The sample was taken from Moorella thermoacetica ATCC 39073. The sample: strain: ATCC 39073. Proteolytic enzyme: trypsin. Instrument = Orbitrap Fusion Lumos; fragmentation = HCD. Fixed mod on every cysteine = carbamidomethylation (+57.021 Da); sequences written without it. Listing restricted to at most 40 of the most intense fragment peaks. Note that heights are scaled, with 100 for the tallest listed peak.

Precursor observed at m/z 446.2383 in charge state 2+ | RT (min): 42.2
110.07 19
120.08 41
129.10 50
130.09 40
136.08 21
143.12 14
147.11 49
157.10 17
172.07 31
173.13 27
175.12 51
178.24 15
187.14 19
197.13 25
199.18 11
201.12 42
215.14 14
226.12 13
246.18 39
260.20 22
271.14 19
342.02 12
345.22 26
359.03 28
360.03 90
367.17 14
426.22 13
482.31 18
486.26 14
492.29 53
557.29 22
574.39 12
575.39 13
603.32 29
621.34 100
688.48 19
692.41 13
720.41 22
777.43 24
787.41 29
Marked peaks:
* 120.08 = immonium F
* 172.07 = b2
* 175.12 = y1
* 271.14 = b3
* 345.22 = y3
* 492.29 = y4
* 603.32 = y5-H2O
* 621.34 = y5
* 720.41 = y6
* 777.43 = y7
Ranking:
  NGVEFGIR [0.99]
Modifications: none
Formula: C39H62N12O12
Calculated monoisotopic mass: 890.4610 Da
Error: +1.2 ppm
Backbone bonds with an ion: 6 of 7
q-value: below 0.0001